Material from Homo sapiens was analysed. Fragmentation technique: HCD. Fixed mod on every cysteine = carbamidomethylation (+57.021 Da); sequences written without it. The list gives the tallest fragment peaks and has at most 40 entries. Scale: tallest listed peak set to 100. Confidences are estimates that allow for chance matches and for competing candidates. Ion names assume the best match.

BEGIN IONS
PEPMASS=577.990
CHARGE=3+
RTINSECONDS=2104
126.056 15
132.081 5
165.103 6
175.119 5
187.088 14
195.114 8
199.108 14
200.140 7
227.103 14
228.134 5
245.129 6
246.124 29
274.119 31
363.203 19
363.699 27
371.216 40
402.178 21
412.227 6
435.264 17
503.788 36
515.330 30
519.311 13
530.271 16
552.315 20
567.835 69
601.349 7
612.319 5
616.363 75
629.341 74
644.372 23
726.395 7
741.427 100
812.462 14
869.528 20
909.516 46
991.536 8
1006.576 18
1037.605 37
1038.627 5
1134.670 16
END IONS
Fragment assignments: 175.119 = y(1), 515.330 = y(4), 644.372 = y(5), 741.427 = y(6), 371.216 = y(6)^2, 812.462 = y(7), 909.516 = y(8), 1006.576 = y(9), 503.788 = y(9)^2, 552.315 = y(10)^2, 530.271 = b(4), 629.341 = b(5), 726.395 = b(6), 363.699 = b(6)^2, 412.227 = b(7)^2, 991.536 = b(9), 199.108 = b(2)-NH3, 612.319 = b(5)-NH3, 601.349 = a(5), 195.114 = int. PP, 200.140 = int. QV-CO, 227.103 = int. PE, 228.134 = int. QV, 246.124 = int. SW-CO, 274.119 = int. SW, 363.203 = int. PPPA, 402.178 = int. SWQ
Proposed peptides: {"KSWQVPPPAPEVQIR": "99%"}
Modified residues: none
Elemental formula: C80H126N22O21
Monoisotopic mass: 1730.9468 Da
Bond coverage: 9 of 14
Protein match: BRISC and BRCA1-A complex member 1 (BABAM1, Q9NWV8)
Position in protein: 71-85
Observed mass: 1730.948 Da
Stretches of unproven order: K1-Q4, V12-I14